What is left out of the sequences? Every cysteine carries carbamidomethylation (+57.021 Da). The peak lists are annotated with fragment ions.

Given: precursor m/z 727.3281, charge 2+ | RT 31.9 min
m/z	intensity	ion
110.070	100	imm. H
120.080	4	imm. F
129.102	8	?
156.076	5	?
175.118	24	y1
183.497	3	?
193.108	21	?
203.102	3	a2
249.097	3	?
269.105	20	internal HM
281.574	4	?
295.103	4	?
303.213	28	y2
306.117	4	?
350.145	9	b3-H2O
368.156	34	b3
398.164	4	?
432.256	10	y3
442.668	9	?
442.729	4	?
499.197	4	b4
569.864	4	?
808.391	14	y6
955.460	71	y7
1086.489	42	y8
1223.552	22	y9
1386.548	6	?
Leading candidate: TEHMFFNDEKR, probability 0.99
Modifications: none
Molecular formula: C63H92N18O20S
Calculated mass: 1452.6456 Da
Bonds covered: 7 of 10
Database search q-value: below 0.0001
Residues whose order the peaks leave open: T1-E2, F6-D8

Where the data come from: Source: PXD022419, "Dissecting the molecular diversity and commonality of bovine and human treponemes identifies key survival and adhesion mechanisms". The sample: material: cell pellet. The protease here was trypsin. Acquired on Q Exactive.